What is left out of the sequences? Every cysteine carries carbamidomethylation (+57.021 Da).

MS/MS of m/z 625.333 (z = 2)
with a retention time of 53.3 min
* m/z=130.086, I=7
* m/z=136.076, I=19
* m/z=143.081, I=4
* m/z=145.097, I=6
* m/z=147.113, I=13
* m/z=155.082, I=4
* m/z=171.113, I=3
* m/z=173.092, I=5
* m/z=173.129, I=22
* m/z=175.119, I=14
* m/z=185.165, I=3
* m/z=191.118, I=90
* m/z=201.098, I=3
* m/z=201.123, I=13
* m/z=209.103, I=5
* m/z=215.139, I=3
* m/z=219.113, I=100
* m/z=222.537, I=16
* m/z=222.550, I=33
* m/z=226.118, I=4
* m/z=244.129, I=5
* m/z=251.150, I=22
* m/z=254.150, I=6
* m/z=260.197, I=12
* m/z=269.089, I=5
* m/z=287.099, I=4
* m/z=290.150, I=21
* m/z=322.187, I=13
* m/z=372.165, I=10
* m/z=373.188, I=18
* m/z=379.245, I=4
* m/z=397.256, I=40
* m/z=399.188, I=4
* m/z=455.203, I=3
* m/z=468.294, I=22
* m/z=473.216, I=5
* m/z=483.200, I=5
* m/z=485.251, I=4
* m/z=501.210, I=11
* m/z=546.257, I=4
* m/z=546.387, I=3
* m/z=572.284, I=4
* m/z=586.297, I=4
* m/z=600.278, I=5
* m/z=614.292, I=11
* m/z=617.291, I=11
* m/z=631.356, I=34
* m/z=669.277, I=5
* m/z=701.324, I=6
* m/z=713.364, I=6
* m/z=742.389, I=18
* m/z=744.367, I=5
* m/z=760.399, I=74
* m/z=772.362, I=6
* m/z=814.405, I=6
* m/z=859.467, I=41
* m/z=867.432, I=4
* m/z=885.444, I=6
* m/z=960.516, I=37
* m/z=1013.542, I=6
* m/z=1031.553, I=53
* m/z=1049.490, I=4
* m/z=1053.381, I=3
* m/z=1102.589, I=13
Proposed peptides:
  FAATVEYAHLK [near certain, 99%]
Molecular formula: C59H88N14O16
Share of listed intensity explained: 79%
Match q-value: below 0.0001
Residues the ladder does not order: none
Fragment annotation:
y1	147.11
y2	260.20
y3	397.26
y4	468.29
y5	631.36
y6	760.40
y7	859.47
y8	960.52
y9	1031.55
y10	1102.59
b2	219.11
b3	290.15
y1-NH3	130.09
y3-H2O	379.25
y6-H2O	742.39
y9-H2O	1013.54
b4-H2O	373.19
a2	191.12
int(AA)	143.08
int(AT-CO)	145.10
int(AT-H2O)	155.08
int(AT)	173.09
int(TV-CO)	173.13
int(TV)	201.12
int(AH)	209.10
int(AAT-H2O)	226.12
int(AAT)	244.13
int(HL)	251.15
int(AHL)	322.19
int(YAH)	372.17
int(YAHL)	485.25
int(EYAH)	501.21
Imm-Y	136.08

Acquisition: The biological source of the sample is Cajanus cajan. Protein digestion was performed with trypsin. Instrument of acquisition: Q Exactive HF.